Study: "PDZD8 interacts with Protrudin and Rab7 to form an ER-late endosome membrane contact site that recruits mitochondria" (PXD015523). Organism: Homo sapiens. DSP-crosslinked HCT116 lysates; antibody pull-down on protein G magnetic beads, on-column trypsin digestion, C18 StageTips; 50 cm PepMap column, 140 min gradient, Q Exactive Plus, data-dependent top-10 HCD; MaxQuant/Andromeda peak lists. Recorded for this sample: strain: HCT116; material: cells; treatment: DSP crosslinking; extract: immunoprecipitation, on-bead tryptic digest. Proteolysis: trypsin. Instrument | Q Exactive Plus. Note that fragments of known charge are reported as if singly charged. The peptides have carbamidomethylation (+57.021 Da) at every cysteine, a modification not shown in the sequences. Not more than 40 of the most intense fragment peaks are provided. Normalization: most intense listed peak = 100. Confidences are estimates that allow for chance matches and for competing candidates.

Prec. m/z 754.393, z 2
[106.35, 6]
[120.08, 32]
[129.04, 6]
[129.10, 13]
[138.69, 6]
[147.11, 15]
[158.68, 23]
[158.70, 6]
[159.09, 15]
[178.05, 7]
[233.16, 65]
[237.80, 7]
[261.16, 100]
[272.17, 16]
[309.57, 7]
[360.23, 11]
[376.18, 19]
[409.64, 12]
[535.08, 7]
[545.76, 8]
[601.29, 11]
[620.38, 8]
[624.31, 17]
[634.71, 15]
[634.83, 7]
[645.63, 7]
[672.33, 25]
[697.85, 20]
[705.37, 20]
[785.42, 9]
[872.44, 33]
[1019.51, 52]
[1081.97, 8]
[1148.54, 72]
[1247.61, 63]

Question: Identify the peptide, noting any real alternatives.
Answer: IFVEFSIASETHK (confident, 99%)

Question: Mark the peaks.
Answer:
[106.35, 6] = unknown
[120.08, 32] = F immonium
[129.04, 6] = unknown
[129.10, 13] = y(1)-H2O+
[138.69, 6] = unknown
[147.11, 15] = y(1)+
[158.68, 23] = unknown
[158.70, 6] = unknown
[159.09, 15] = unknown
[178.05, 7] = unknown
[233.16, 65] = a(2)+
[237.80, 7] = unknown
[261.16, 100] = b(2)+
[272.17, 16] = unknown
[309.57, 7] = unknown
[360.23, 11] = b(3)+
[376.18, 19] = int. FVE
[409.64, 12] = unknown
[535.08, 7] = unknown
[545.76, 8] = unknown
[601.29, 11] = y(5)+
[620.38, 8] = unknown
[624.31, 17] = y(11)++
[634.71, 15] = unknown
[634.83, 7] = unknown
[645.63, 7] = unknown
[672.33, 25] = y(6)+
[697.85, 20] = y(12)++
[705.37, 20] = b(6)-H2O+
[785.42, 9] = y(7)+
[872.44, 33] = y(8)+
[1019.51, 52] = y(9)+
[1081.97, 8] = unknown
[1148.54, 72] = y(10)+
[1247.61, 63] = y(11)+

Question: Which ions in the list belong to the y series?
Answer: y1, y5, y6, y7, y8, y9, y10, y11 and y12.

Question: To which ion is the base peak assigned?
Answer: That peak, m/z 261.16, is b(2)+: the first 2 residues (IF), charge 1+.